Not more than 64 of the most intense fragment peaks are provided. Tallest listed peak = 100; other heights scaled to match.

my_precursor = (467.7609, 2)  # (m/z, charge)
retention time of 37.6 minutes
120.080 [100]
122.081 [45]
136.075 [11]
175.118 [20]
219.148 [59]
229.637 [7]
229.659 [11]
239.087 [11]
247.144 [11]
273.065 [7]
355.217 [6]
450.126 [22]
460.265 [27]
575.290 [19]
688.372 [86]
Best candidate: FVLDWVR
Match confidence: almost certain, 99%
Modifications: none | Theoretical neutral mass: 933.5072 Da | Error: +0.0 ppm | Bonds covered: 4 of 6 | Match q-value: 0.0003 | From protein: Chromosomal replication initiator protein DnaA (dnaA, Q9KVX6) | Protein positions: 46-52 | Species: Vibrio cholerae | Residues the ladder does not order: F1-V2, W5-V6
Matched peaks: 120.080 is immonium F, 688.372 is y5, 219.148 is a2, 460.265 is y3, 175.118 is y1, 575.290 is y4, 247.144 is b2

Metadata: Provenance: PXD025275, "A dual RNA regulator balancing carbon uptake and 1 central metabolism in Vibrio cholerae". Sampled organism(s): Vibrio cholerae O1 biovar El Tor str. N16961. Experimental condition: material: cell lysate immunoprecipitate; genotype: wild type with SPA-tagged vcdP over-expression plasmid; treatment: anti-FLAG pull-down; medium: LB; time: mid-log phase. enzyme=trypsin. Peptides were fragmented with HCD and the spectra were recorded on Q Exactive Plus.